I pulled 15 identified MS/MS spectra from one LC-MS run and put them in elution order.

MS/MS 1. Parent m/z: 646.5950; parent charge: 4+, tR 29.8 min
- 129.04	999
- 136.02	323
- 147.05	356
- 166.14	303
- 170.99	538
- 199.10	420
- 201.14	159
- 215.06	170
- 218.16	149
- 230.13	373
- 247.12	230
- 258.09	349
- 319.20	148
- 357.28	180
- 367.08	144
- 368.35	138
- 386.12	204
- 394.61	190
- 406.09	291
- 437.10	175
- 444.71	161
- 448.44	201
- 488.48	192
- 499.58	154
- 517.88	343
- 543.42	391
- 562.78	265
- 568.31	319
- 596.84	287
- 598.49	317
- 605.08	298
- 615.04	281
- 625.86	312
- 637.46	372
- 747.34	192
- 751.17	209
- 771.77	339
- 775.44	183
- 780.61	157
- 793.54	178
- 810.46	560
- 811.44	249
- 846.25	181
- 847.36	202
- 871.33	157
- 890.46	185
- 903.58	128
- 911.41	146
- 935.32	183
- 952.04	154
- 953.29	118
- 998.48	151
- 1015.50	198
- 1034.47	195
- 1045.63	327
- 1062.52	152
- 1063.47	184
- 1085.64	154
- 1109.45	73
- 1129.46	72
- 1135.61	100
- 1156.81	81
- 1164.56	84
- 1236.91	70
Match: VVASVHASISGSSASSASSTPEVKPLK
Confidence in the match: fairly confident, 90%
Modifications: none; Molecular formula: C110H187N31O40; Calculated monoisotopic mass: 2582.3552 Da; Mass error: -1.6 ppm; Stretches of unproven order: A3-S8, I9-A17, P21-L26
Ions assigned: y1-H2O = 129.04 | y7 = 810.46 | a2 = 170.99 | b2 = 199.10 | y10 2+ = 543.42 | y1 = 147.05 | y7 isotope = 811.44 | b8 = 751.17 | y3 or b4 = 357.28 | b18 2+ = 793.54 | y10 = 1085.64 | y9 = 998.48 | y8 = 911.41 | b13-H2O = 1164.56

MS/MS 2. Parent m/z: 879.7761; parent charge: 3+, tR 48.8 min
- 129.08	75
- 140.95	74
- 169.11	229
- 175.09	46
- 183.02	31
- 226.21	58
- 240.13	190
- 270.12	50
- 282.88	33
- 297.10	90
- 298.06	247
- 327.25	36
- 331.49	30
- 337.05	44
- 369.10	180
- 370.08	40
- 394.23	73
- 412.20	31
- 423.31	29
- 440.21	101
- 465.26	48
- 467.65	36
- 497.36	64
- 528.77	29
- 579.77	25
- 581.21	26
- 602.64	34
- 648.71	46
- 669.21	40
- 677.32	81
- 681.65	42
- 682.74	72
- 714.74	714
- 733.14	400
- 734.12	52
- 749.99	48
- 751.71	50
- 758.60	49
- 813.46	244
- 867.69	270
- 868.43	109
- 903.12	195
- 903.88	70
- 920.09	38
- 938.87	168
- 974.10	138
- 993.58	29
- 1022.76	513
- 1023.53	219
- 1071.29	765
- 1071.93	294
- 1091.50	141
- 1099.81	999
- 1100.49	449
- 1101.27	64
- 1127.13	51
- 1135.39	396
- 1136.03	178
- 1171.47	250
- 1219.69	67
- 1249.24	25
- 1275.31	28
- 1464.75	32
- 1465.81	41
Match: [+42.0106]-SAPAAGPPAAAPGDGAPQGPPNLTSNRR
Confidence in the match: fairly confident, 90%
Modifications: acetylation on the N-terminus; Molecular formula: C111H177N37O38; Calculated monoisotopic mass: 2636.3055 Da; Mass error: +0.4 ppm; Stretches of unproven order: S1-A2, P12-D14, G15-R27
Ions assigned: y23 2+ = 1099.81 | y22 2+ = 1071.29 | y22 3+ = 714.74 | y21 2+ = 1022.76 | y14 2+ = 733.14 | y24 2+ = 1135.39 | y17 2+ = 867.69 | b3 = 298.06 | y26 3+ = 813.46 | y18 2+ = 903.12 | b4 = 369.10 | y19 2+ = 938.87 | y20 2+ = 974.10 | b5 = 440.21 | b6 = 497.36 | a3 = 270.12 | y1 = 175.09 | b4 isotope = 370.08 | y14 = 1464.75 | a5 = 412.20 | b2-H2O = 183.02

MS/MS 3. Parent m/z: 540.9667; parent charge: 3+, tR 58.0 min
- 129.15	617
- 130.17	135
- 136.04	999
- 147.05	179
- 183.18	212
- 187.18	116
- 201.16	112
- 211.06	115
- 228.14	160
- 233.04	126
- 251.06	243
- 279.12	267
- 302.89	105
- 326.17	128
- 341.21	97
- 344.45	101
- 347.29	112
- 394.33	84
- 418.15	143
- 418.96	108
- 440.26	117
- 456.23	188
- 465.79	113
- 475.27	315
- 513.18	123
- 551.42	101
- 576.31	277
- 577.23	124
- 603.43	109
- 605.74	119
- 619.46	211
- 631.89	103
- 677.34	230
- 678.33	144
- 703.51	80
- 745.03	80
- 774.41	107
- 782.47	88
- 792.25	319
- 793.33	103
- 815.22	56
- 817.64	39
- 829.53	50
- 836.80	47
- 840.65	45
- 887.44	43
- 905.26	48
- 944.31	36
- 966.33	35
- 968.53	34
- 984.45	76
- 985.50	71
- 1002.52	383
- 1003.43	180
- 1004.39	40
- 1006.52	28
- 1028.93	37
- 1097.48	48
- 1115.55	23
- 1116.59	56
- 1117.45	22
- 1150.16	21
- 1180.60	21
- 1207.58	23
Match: YDVKLPLDTTGASLK
Confidence in the match: confident, 99%
Modifications: none; Molecular formula: C73H121N17O24; Calculated monoisotopic mass: 1619.8770 Da; Mass error: +0.8 ppm; Stretches of unproven order: Y1-D2, V3-K4, P6-L7, S13-L14
Ions assigned: Y immonium = 136.04 | y1-H2O = 129.15 | y10 = 1002.52 | y8 = 792.25 | y5 = 475.27 | y6 = 576.31 | b2 = 279.12 | a2 = 251.06 | y7 = 677.34 | b5 = 619.46 | y10 isotope = 1003.43 | y1 = 147.05 | y4 = 418.15 | y6 isotope = 577.23 | y3 = 347.29 | y8-H2O = 774.41 | y8 isotope = 793.33 | y10-H2O = 984.45 | b7 = 829.53 | y9-H2O = 887.44 | y11 = 1115.55

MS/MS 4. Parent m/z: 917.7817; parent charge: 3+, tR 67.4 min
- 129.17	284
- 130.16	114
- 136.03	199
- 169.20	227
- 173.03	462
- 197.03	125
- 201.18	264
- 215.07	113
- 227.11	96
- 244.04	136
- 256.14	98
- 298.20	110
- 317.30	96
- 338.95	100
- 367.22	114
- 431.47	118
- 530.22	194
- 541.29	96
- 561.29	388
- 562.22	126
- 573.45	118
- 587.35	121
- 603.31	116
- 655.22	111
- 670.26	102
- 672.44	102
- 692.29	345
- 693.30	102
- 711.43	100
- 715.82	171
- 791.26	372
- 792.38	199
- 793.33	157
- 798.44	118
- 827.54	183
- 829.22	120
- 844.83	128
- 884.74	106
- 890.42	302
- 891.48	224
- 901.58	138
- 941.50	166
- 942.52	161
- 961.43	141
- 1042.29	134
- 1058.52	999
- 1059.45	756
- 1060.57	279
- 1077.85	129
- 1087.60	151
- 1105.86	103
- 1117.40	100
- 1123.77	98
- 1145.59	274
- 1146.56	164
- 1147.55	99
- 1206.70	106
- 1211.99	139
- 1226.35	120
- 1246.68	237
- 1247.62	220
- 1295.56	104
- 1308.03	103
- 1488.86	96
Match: TVTSQWKEEDSTLTSPAVVMPTMGR
Confidence in the match: fairly confident, 90%
Modifications: none; Molecular formula: C117H191N31O41S2; Calculated monoisotopic mass: 2750.3255 Da; Mass error: -0.8 ppm; Stretches of unproven order: T1-V2, T3-L13, P16-A17, P21-R25
Ions assigned: y10 = 1058.52 | y10 isotope = 1059.45 | a2 = 173.03 | y5 = 561.29 | y7 = 791.26 | y6 = 692.29 | y8 = 890.42 | y11 = 1145.59 | b2 = 201.18 | y12 = 1246.68 | y12 isotope = 1247.62 | y7 isotope = 792.38 | y11 isotope = 1146.56 | y9 or y18 2+ = 961.43 | y5 isotope = 562.22 | y11 2+ = 573.45 | y2-NH3 = 215.07 | y6 isotope = 693.30

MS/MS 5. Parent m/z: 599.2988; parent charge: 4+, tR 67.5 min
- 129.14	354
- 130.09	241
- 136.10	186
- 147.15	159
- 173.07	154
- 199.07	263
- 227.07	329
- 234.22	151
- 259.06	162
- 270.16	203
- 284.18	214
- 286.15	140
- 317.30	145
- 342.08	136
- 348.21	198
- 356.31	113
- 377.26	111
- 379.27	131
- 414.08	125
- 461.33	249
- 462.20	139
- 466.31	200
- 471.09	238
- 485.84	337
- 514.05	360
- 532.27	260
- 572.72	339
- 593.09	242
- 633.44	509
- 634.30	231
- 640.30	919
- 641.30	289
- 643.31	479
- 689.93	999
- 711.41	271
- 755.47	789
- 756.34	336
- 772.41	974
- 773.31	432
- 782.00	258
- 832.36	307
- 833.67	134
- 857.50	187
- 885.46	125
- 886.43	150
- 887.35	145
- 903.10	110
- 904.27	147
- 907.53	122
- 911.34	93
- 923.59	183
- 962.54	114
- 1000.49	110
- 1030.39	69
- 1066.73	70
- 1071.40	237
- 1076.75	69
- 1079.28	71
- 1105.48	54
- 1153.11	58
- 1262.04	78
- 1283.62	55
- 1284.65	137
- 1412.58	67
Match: RFPIEEIPEDEQEAAGWLHK
Confidence in the match: confident, 99%
Modifications: none; Molecular formula: C108H160N28O34; Calculated monoisotopic mass: 2393.1652 Da; Mass error: +0.4 ppm; Stretches of unproven order: R1-I4, D10-Q12, E13-A14, G16-W17
Ions assigned: b6 = 772.41 | y5 = 640.30 | y13 2+ = 755.47 | y11-H2O 2+ = 633.44 | b5 = 643.31 | b6 isotope = 773.31 | b4 = 514.05 | a1 or y1-H2O = 129.14 | y5 isotope = 641.30 | y6 = 711.41 | y3 2+ = 199.07 | y2 = 284.18 | a7 = 857.50 | y1 = 147.15 | b2-H2O = 286.15 | y3-H2O = 379.27 | b7 = 885.46 | y6 2+ = 356.31 | y8 = 911.34 | y12 = 1412.58 | y11 = 1283.62

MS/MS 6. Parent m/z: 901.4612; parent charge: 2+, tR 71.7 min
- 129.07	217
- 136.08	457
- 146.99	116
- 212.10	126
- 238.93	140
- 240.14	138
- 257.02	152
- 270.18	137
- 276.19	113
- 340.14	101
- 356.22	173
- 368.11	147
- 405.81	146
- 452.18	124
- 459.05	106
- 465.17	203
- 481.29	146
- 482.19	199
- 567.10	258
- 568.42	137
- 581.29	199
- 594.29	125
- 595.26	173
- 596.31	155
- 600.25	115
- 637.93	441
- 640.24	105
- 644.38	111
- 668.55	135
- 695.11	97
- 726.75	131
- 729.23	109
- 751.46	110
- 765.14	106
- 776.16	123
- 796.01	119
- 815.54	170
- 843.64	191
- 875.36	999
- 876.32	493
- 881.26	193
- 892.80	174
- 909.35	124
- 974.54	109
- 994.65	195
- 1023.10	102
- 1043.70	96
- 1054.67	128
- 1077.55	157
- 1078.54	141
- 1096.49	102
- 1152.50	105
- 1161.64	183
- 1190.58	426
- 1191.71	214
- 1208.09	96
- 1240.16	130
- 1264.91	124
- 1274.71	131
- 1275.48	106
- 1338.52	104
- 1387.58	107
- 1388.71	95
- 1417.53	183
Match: QQQNIICVPPELYEK
Confidence in the match: confident, 99%
Modifications: none; Molecular formula: C80H128N20O25S; Calculated monoisotopic mass: 1800.9080 Da; Mass error: -0.1 ppm; Stretches of unproven order: N4-I5, P9-Y13
Ions assigned: y7 = 875.36 | y7 isotope = 876.32 | Y immonium = 136.08 | y10 = 1190.58 | y1-H2O = 129.07 | y10 isotope = 1191.71 | b4-NH3 = 482.19 | y12 = 1417.53 | b5-NH3 = 595.26 | y9 = 1077.55 | b2 = 257.02 | b3-NH3 = 368.11 | b5-H2O = 594.29 | b8-H2O = 909.35 | y1 = 146.99 | y2 = 276.19 | y8 = 974.54

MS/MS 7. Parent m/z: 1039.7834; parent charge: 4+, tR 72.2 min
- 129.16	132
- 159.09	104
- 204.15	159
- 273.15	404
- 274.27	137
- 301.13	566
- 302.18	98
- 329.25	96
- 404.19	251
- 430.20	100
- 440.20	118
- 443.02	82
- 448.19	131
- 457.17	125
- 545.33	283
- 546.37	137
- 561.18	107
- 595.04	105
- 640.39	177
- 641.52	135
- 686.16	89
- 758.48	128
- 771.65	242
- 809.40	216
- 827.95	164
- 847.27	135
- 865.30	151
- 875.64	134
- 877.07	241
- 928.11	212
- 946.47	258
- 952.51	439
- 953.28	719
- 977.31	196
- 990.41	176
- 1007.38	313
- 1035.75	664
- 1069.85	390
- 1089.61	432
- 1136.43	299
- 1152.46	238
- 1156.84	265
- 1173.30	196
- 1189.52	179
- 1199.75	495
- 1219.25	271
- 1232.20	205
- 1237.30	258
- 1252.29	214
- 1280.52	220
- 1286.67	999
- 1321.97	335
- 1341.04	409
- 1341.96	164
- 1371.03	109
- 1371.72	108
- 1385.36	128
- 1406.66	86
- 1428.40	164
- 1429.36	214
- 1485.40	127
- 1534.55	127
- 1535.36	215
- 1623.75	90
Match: HYFIEVNSRLQVEHTVTEEITDVDLVHAQIHVAEGK
Confidence in the match: confident, 99%
Modifications: none; Molecular formula: C184H287N51O59; Calculated monoisotopic mass: 4155.1025 Da; Mass error: +0.5 ppm; Stretches of unproven order: H1-Y2, E5-S8, R9-Q11, V12-H14, T17-E19, T21-D22, A28-I30, H31-V32, A33-E34, G35-K36
Ions assigned: b2 = 301.13 | y32 3+ = 1199.75 | y9 = 952.51 | y10 = 1089.61 | a2 = 273.15 | y10 2+ = 545.33 | b19 2+ = 1156.84 | y33 3+ = 1237.30 | y4 = 404.19 | b19 3+ = 771.65 | b14 2+ = 877.07 | y21 2+ = 1152.46 | b20 3+ = 809.40 | b30 3+ = 1173.30 | b16 2+ = 977.31 | y6 = 640.39 | b8 = 990.41 | b24 2+ = 1428.40 | y2 = 204.15 | y1-H2O = 129.16 | b3 = 448.19 | y25 2+ = 1385.36 | y14 2+ = 758.48 | b26 2+ = 1534.55 | b23 2+ = 1371.03 | b4 = 561.18 | y11 2+ = 595.04 | b3-H2O = 430.20

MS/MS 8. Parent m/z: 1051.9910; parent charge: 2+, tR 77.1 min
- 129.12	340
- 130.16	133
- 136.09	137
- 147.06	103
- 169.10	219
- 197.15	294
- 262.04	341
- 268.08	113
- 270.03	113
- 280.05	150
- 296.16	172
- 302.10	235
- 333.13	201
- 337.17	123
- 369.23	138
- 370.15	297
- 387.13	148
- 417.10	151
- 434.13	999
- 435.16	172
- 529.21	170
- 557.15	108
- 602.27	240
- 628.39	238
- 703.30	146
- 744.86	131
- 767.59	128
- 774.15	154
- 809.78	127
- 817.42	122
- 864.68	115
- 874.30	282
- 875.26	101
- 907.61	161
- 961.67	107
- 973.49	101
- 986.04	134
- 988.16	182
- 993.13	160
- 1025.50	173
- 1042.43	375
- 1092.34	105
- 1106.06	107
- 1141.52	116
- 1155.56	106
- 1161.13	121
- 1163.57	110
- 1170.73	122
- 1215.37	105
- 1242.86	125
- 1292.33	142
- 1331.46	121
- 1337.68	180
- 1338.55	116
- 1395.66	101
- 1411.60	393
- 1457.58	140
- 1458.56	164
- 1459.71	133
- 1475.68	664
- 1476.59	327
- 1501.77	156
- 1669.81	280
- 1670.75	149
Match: FNAPVVPSSFHFGNPAPGM[+15.9949]N
Confidence in the match: fairly confident, 90%
Modifications: oxidation on M19; Molecular formula: C96H135N25O27S; Calculated monoisotopic mass: 2101.9680 Da; Mass error: -0.3 ppm; Stretches of unproven order: F1-A3, P4-V6, P7-N14, P15-A16
Ions assigned: y4 = 434.13 | y14 = 1475.68 | b2 or y2-H2O = 262.04 | y14 isotope = 1476.59 | b16 = 1669.81 | y6 = 602.27 | b6 = 628.39 | b3 = 333.13 | y4 isotope = 435.16 | b5 or y10 2+ = 529.21 | y14-NH3 = 1458.56 | b14 = 1501.77 | y4-NH3 = 417.10 | y2 = 280.05 | b16 isotope = 1670.75 | y14-H2O = 1457.58 | b19 2+ = 986.04 | y14-NH3 isotope = 1459.71 | y3 = 337.17 | a11 = 1155.56

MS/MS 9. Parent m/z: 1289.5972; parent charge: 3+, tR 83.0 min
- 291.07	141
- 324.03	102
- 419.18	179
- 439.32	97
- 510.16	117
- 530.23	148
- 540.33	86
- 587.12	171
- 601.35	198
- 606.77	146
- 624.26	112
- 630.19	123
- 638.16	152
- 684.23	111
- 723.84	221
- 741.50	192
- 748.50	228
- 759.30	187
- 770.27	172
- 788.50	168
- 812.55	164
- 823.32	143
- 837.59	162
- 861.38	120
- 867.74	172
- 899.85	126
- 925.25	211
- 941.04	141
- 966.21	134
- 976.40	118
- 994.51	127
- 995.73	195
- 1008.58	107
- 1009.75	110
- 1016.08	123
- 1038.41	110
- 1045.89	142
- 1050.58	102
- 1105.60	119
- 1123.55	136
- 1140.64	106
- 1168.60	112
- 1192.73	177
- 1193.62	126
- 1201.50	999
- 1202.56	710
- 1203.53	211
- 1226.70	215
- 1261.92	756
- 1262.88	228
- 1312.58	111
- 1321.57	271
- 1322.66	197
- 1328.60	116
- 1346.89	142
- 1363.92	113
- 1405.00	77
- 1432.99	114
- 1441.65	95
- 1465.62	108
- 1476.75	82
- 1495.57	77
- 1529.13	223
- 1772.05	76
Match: ATEVEQTPAESMAPPEDALELEAQQPQDLDDVQSGK
Confidence in the match: fairly confident, 90%
Modifications: none; Molecular formula: C161H256N42O66S; Calculated monoisotopic mass: 3865.7688 Da; Mass error: +0.3 ppm; Stretches of unproven order: A1-E5, Q6-T7, P8-A13, P14-L21, E22-Q25, P26-Q27, L29-V32, S34-K36
Ions assigned: y11 = 1201.50 | y23 2+ = 1261.92 | y11 isotope = 1202.56 | y11 2+ = 601.35 | b7 = 759.30 | y4 = 419.18 | b5 = 530.23 | y3 = 291.07 | y8 = 861.38 | b21 2+ = 1105.60 | y9 = 976.40 | b13-NH3 = 1328.60 | y12-NH3 = 1312.58 | b10-H2O = 1038.41 | b28-NH3 2+ = 1495.57

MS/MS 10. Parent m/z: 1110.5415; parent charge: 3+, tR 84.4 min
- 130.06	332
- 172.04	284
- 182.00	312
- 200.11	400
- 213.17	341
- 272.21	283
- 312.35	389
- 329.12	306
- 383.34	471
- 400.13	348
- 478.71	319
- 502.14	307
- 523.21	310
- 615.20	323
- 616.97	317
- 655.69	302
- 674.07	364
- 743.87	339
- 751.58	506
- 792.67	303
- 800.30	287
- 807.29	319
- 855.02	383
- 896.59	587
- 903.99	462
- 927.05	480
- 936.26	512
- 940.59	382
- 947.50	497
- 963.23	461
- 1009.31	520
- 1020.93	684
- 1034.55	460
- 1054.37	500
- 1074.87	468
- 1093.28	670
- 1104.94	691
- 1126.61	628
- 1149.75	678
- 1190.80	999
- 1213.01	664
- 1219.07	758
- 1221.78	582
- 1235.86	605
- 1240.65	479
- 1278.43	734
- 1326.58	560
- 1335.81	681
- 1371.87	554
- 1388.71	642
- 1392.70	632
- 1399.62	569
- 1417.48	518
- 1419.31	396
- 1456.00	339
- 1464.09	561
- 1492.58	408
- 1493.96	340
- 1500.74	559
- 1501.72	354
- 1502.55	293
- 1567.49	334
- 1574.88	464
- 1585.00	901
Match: QAEAFLNNQEYVLAHTEMPNNLEAAEAAIK
Confidence in the match: fairly confident, 90%
Modifications: none; Molecular formula: C145H225N39O49S; Calculated monoisotopic mass: 3328.6034 Da; Mass error: -0.2 ppm; Stretches of unproven order: Q1-A2, F5-L6, Q9-E10, Y11-T16, P19-K30
Ions assigned: y23 2+ = 1278.43 | y24 2+ = 1335.81 | y20 2+ = 1093.28 | y22 2+ = 1221.78 | y14 = 1500.74 | y13 = 1371.87 | y12 = 1240.65 | b2 = 200.11 | y14 isotope = 1501.72 | b4 = 400.13 | b3 = 329.12 | a2 = 172.04

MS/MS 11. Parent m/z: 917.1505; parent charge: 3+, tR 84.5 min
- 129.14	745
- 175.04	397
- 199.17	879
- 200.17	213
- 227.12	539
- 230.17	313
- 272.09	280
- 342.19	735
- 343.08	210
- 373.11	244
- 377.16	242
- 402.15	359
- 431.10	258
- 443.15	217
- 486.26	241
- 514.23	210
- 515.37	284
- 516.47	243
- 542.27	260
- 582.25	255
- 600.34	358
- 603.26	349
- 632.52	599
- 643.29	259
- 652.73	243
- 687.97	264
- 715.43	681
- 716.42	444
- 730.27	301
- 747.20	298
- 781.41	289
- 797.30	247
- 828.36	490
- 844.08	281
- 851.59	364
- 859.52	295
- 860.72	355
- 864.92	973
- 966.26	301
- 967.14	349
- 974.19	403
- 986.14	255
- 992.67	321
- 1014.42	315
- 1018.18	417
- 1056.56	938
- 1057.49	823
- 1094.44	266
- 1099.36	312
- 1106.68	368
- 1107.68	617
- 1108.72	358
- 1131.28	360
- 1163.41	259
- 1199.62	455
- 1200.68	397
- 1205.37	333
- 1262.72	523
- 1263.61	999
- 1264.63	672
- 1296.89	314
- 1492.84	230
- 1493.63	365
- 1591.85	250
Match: LLDFGGLSNLQVTQPTVGM[+15.9949]NFKTPR
Confidence in the match: confident, 99%
Modifications: oxidation on M19; Molecular formula: C122H197N33O37S; Calculated monoisotopic mass: 2748.4269 Da; Mass error: +1.0 ppm; Stretches of unproven order: L7-S8, N9-L10, T13-Q14, P15-K22
Ions assigned: y11 = 1263.61 | a2 = 199.17 | b3 = 342.19 | y11 isotope = 1264.63 | y11 2+ = 632.52 | b2 = 227.12 | y17 2+ = 974.19 | y1 = 175.04 | y21 2+ = 1131.28 | y15 2+ = 860.72 | b6 = 603.26 | y13 2+ = 747.20 | y2 = 272.09 | y14 = 1591.85 | y3 = 373.11 | y13 = 1492.84

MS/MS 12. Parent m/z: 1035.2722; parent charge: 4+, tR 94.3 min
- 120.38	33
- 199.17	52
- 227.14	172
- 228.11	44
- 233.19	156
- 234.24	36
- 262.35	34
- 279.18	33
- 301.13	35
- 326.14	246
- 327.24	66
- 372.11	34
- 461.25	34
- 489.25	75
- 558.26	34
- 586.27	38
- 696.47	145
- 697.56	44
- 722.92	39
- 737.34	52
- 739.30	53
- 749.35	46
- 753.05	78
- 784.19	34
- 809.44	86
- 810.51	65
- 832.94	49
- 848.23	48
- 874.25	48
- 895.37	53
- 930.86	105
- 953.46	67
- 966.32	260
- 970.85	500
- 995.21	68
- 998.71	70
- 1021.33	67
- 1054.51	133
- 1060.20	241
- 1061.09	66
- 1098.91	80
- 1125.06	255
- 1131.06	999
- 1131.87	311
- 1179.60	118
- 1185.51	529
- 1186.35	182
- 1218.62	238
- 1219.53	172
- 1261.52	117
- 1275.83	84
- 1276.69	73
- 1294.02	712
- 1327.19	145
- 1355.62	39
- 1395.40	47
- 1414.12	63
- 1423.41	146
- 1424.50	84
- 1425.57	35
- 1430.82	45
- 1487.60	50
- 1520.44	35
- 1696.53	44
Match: FLPEVYPDGFKGHTLSCEEQNELIGSAASIYVALQRR
Confidence in the match: fairly confident, 90%
Modifications: none; Molecular formula: C185H285N49O57S; Calculated monoisotopic mass: 4137.0630 Da; Mass error: -0.8 ppm; Stretches of unproven order: F1-V5, P7-K11, G12-T14, L15-S16, C17-E19, Q20-N21, G25-R37
Ions assigned: a2 = 233.19 | y26 2+ = 1423.41 | y13 2+ = 696.47 | b22 2+ = 1261.52 | y15 2+ = 809.44 | y23 2+ = 1275.83 | y14 2+ = 753.05 | y18 2+ = 995.21 | y16 2+ = 874.25 | b6 = 749.35 | b5 = 586.27 | y21 3+ = 784.19

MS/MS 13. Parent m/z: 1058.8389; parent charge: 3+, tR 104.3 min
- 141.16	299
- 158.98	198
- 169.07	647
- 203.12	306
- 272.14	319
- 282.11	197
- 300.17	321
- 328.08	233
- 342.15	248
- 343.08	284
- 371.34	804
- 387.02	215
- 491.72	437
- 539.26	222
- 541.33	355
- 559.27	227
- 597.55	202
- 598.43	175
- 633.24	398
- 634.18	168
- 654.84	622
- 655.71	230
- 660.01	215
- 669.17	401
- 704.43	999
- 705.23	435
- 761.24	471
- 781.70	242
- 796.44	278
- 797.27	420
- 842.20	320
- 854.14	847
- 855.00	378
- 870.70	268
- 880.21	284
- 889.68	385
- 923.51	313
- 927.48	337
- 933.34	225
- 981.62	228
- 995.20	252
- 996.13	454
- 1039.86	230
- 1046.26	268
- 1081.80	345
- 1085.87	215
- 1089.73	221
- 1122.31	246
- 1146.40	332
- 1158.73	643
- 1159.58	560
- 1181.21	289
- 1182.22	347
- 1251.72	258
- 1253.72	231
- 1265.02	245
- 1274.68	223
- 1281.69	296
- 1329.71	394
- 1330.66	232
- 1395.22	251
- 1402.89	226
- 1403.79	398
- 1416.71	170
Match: REEAFPHDVINVLADAPNPDDPEDFPALA
Confidence in the match: confident, 99%
Modifications: none; Molecular formula: C141H208N36O48; Calculated monoisotopic mass: 3173.4942 Da; Mass error: +0.2 ppm; Stretches of unproven order: R1-D8, I10-N11, P17-N18, P22-F25, P26-A27, L28-A29
Ions assigned: b12 2+ = 704.43 | b15 2+ = 854.14 | y4 = 371.34 | b21 2+ = 1158.73 | b11 2+ = 654.84 | b13 2+ = 761.24 | b8 2+ = 491.72 | y6 or b5 = 633.24 | b16 2+ = 889.68 | b9 2+ = 541.33 | y2 = 203.12 | b14 2+ = 796.44 | b18 2+ = 995.20 | b25 2+ = 1402.89 | y10 = 1089.73

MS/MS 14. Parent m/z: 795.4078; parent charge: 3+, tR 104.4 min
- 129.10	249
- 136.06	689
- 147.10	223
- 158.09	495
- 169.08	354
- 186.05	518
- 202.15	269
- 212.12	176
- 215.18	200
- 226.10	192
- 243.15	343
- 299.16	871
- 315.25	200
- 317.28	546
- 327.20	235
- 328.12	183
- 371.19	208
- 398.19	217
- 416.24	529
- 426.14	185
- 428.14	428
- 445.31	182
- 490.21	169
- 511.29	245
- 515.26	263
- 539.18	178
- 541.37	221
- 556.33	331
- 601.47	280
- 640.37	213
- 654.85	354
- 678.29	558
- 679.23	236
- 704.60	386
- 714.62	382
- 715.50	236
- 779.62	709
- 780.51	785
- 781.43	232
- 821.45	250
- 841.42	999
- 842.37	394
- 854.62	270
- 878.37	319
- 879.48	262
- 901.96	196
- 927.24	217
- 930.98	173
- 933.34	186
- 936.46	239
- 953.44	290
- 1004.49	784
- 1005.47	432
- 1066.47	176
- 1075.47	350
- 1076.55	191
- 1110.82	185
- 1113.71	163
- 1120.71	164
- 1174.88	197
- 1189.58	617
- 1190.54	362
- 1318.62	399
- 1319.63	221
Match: NALEQPVSNLENAYYYVVGLK
Confidence in the match: confident, 99%
Modifications: none; Molecular formula: C109H166N26O34; Calculated monoisotopic mass: 2383.2060 Da; Mass error: -1.8 ppm; Stretches of unproven order: N1-A2, V7-N9, G19-L20
Ions assigned: y7 = 841.42 | b3 = 299.16 | y8 = 1004.49 | Y immonium = 136.06 | y10 = 1189.58 | y6 = 678.29 | y3 = 317.28 | y4 = 416.24 | b2 = 186.05 | a2 = 158.09 | y8 isotope = 1005.47 | b4 = 428.14 | y11 = 1318.62 | y7 isotope = 842.37 | y10 isotope = 1190.54 | y9 = 1075.47 | y2-NH3 = 243.15 | b5 = 556.33 | b9 = 953.44 | y5 = 515.26 | b8-H2O = 821.45 | y1-H2O = 129.10 | b9-NH3 = 936.46 | y6 isotope = 679.23 | b6 2+ = 327.20 | y1 = 147.10 | y11 isotope = 1319.63 | y4-H2O = 398.19 | y9 isotope = 1076.55 | b5-NH3 = 539.18 | b10 = 1066.47

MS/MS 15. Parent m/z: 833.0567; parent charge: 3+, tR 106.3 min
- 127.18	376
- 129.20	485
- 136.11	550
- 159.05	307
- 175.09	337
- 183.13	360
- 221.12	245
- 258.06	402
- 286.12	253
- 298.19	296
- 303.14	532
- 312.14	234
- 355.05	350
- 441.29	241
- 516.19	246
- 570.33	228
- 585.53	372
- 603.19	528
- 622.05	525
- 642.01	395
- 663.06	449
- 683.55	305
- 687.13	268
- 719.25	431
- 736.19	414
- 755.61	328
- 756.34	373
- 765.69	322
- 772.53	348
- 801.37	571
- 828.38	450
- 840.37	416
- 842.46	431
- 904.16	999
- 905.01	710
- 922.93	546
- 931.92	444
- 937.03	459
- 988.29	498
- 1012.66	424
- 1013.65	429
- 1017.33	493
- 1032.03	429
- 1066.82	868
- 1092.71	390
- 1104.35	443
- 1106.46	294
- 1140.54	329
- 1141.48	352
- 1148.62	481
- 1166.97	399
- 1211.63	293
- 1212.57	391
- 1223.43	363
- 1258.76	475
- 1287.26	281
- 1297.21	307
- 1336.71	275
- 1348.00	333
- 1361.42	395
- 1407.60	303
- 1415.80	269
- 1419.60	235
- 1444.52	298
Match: [+42.0106]-MEYGPAPEAANIAQAWLDSHQR
Confidence in the match: confident, 98%
Modifications: acetylation on the N-terminus; Molecular formula: C109H161N31O35S; Calculated monoisotopic mass: 2496.1492 Da; Mass error: -0.4 ppm; Stretches of unproven order: M1-A6, P7-N11, A15-S19, H20-Q21
Ions assigned: y16 2+ = 904.16 | Y immonium = 136.11 | y2 or b2 = 303.14 | y16 3+ = 603.19 | y18 2+ or b9 = 988.29 | y11 2+ = 663.06 | y8 = 1012.66 | y1 = 175.09 | y9 = 1140.54 | y13 2+ or y6 = 755.61 | W immonium = 159.05 | y10 = 1211.63 | y2-NH3 or b2-NH3 = 286.12 | y3 2+ = 221.12

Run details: Sampled organism(s): Xenopus laevis. Conditions of this sample: material: egg extract; extract: biotinylated H3.3 N-terminal tail peptide pull-down, streptavidin beads. Protease for the digest: trypsin. Run on Orbitrap Fusion, fragmented with HCD. Expect fragment mass errors of up to 0.5 m/z.